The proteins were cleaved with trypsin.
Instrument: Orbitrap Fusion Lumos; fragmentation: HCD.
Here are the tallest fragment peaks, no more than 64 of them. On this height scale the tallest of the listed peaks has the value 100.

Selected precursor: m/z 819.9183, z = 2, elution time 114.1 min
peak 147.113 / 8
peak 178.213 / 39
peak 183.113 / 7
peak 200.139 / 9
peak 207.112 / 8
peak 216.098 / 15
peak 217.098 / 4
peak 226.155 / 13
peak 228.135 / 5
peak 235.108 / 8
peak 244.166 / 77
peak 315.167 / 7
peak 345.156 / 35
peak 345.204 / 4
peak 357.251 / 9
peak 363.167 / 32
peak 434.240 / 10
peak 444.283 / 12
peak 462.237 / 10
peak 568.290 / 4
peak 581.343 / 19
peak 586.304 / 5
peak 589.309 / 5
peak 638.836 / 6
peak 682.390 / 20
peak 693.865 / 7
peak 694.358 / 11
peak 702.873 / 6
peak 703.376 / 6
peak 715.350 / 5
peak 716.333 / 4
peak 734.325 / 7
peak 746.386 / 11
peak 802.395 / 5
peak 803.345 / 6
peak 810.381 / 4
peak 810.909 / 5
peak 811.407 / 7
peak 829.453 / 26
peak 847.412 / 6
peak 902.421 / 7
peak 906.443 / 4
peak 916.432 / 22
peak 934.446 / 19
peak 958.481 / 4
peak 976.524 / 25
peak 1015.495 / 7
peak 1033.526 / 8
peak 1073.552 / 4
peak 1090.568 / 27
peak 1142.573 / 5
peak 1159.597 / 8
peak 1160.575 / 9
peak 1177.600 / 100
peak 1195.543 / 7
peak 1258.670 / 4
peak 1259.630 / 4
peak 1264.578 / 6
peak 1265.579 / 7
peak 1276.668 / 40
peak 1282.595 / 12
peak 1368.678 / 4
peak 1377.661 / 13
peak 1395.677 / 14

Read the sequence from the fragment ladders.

The precursor ion at m/z 819.9183 carries charge 2+, so its neutral mass is 1637.822 Da.

Take water plus a proton (19.018) as the start and read the y series from the C-terminus:
y1 147.113: +128.095 = K
y2 244.166: +97.053 = P
y3 357.251: +113.085 = L/I
y4 444.283: +87.032 = S
y5 581.343: +137.060 = H
y6 682.390: +101.047 = T
y7 829.453: +147.063 = F
y8 976.524: +147.071 = F
y9 1090.568: +114.044 = N
y10 1177.600: +87.032 = S
y11 1276.668: +99.068 = V
Interval from the last y ion to the full peptide (MH+): 362.16 = residues left unassigned

Starting from a proton (1.007), the b series reads from the N-terminus:
b2 235.108: +234.101 = a gap, perhaps A + Y, or F + S, or H + P
b3 363.167: +128.059 = Q
b4 462.237: +99.070 = V
b? 810.381: +348.144 = residues left unassigned
b? 1195.543: +385.162 = residues left unassigned
b? 1395.677: +200.134 = a gap, perhaps L/I + S, or T + V
MH+ - H2O - last b ion: 225.14 = a gap, perhaps K + P

Putting the steps together: [234.101]QVSNFFTHSLPK. This is not a full sequence. L stands for leucine or isoleucine, which have the same mass.

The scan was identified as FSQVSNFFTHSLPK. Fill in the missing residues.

234.101 Da is FS, whose residues add up to 234.100.
Calculated mass 1637.820 Da; observed 1637.822 Da.

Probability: 99%
Fragment annotation: 147.11: y1, 200.14: int. QV-CO, 207.11: a2, 216.10: int. SQ, 217.10: b2-H2O, 226.16: y2-H2O, 228.14: int. QV, 235.11: b2, 244.17: y2, 315.17: int. SQV, 345.16: b3-H2O, 357.25: y3, 363.17: b3, 434.24: a4, 444.28: y4, 462.24: b4, 581.34: y5, 589.31: y10^2, 638.84: y11^2, 682.39: y6, 693.87: y12-H2O^2, 694.36: y12-NH3^2, 702.87: y12^2, 703.38: y12^2 isotope, 746.39: y13^2, 810.38: b7, 810.91: prec-H2O^2, 811.41: prec-NH3^2, 829.45: y7, 976.52: y8, 1073.55: y9-NH3, 1090.57: y9, 1159.60: y10-H2O, 1160.58: y10-NH3, 1177.60: y10, 1195.54: b10, 1258.67: y11-H2O, 1259.63: y11-NH3, 1264.58: b11-H2O, 1265.58: b11-NH3, 1276.67: y11, 1282.60: b11, 1377.66: b12-H2O, 1395.68: b12